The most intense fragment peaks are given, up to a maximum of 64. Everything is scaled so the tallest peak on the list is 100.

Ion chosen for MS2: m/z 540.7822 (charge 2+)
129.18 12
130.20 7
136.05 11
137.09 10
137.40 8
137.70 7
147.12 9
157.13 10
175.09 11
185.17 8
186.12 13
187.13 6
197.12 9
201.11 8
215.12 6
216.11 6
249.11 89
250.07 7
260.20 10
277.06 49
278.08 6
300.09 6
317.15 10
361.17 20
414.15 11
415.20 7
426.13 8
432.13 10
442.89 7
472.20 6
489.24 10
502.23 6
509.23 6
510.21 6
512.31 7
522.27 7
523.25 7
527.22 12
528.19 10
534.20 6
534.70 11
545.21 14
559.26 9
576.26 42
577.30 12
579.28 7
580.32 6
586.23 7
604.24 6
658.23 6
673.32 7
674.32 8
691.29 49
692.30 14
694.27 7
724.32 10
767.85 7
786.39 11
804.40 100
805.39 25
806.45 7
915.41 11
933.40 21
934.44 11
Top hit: FELDSQTLK
Probability correct: 0.99
Modifications: none
Monoisotopic mass: 1079.5499 Da
Mass error: -0.0 ppm
Intensity explained: 59%
Bond coverage: 8 of 8
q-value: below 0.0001
From protein: UPF0182 protein Tery_4385 (Tery_4385, Q10WK0)
Neutral mass: 1079.550 Da
Assigned peaks: 147.12 y1; 249.11 a2; 260.20 y2; 277.06 b2; 361.17 y3; 472.20 y4-NH3; 489.24 y4; 559.26 y5-NH3; 576.26 y5; 577.30 y5 13C; 673.32 y6-H2O; 674.32 y6-NH3; 691.29 y6; 692.30 y6 13C; 786.39 y7-H2O; 804.40 y7; 805.39 y7 13C; 915.41 y8-H2O; 933.40 y8; 934.44 b8

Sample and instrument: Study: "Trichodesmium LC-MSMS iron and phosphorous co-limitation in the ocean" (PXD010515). Taxon: Trichodesmium erythraeum IMS101. Recorded for this sample: strain: IMS101. Proteins were proteolysed with trypsin. Acquisition was done on Orbitrap Fusion. Low-resolution MS/MS; allow 0.5 m/z on fragment masses.